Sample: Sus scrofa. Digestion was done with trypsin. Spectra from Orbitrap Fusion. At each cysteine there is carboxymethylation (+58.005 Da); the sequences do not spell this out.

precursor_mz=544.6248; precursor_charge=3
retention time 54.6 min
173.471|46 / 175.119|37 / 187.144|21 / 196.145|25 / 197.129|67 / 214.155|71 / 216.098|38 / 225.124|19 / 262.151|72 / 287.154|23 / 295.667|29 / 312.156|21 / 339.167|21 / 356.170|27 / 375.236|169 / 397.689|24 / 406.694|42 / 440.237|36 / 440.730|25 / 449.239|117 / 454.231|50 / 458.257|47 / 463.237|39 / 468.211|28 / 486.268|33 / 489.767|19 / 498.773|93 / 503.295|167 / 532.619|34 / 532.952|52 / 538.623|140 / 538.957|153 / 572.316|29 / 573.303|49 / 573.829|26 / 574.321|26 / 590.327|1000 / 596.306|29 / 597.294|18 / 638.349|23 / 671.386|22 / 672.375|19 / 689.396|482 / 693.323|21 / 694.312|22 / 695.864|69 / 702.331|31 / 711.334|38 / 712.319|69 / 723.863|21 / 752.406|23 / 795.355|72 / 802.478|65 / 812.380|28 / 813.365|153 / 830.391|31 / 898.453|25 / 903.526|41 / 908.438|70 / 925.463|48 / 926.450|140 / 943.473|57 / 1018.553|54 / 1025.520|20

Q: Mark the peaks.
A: 590.327 = y5, 689.396 = y6, 375.236 = y3, 503.295 = y4, 538.957 = prec-H2O^3+ iso1, 813.365 = b7-NH3, 538.623 = prec-H2O^3+, 926.450 = b8-NH3, 262.151 = y2, 214.155 = a2, 695.864 = y12^2+, 712.319 = b6-NH3, 802.478 = y7, 943.473 = b8, 1018.553 = y9, 573.303 = y5-NH3, 925.463 = b8-H2O, 406.694 = b7-H2O^2+, 903.526 = y8, 463.237 = b8-H2O^2+, 216.098 = internal-SQ, 711.334 = b6-H2O, 175.119 = y1, 486.268 = y4-NH3, 830.391 = b7, 572.316 = y5-H2O, 596.306 = b5-H2O, 295.667 = y5^2+, 468.211 = b4-H2O, 812.380 = b7-H2O, 356.170 = b6-H2O^2+, 573.829 = y10^2+, 638.349 = y11^2+, 752.406 = y13^2+, 287.154 = y5-NH3^2+, 671.386 = y6-H2O, 339.167 = b3-H2O, 1025.520 = b9-NH3, 225.124 = b2-NH3, 672.375 = y6-NH3, 597.294 = b5-NH3

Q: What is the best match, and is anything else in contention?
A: QLDEKDTLVSQLSR (prob. 99%)

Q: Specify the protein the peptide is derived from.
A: Myosin-1 (MYH1, Q9TV61), residues 1294 to 1307 (shared; other genes: 4).

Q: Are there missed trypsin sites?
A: Yes: after K5 (1 in all).